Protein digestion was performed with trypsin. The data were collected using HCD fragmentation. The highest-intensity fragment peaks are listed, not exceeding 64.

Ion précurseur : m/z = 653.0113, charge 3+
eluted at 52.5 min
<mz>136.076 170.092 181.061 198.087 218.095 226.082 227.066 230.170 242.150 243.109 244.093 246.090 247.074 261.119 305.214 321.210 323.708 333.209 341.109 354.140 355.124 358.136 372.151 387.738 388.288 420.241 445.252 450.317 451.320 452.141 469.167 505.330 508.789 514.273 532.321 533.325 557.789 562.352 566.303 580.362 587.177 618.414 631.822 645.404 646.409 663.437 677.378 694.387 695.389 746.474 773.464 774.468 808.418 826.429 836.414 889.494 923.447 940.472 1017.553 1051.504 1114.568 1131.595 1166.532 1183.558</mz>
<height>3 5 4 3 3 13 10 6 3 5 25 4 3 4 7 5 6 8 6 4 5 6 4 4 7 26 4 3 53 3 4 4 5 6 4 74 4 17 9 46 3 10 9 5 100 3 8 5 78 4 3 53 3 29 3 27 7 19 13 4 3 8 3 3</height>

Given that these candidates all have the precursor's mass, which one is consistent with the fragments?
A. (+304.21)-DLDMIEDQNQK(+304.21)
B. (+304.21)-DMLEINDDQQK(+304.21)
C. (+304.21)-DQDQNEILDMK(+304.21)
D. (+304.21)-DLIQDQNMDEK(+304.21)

D fits best. Series b and y, matched ions: 3 for A, 2 for B, 2 for C and 13 for D.

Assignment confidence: 99%
Peaks accounted for:
646.41,b3
695.39,y3
533.33,b2
451.32,y1
774.47,b4
580.36,y2
826.43,y4
889.49,b5
420.24,b1
244.09,internal QD
940.47,y5
562.35,y2-H2O
1017.55,b6
618.41,a3
677.38,y3-H2O
1131.60,b7
305.21,whole tag
923.45,y5-NH3
358.14,internal DQN
243.11,internal QN
746.47,a4
505.33,a2
246.09,internal NM
1051.50,y6-NH3
372.15,internal QDQ
1183.56,y7
1166.53,y7-NH3
808.42,y4-H2O
1114.57,b7-NH3
218.10,internal NM-CO
242.15,internal IQ
247.07,internal MD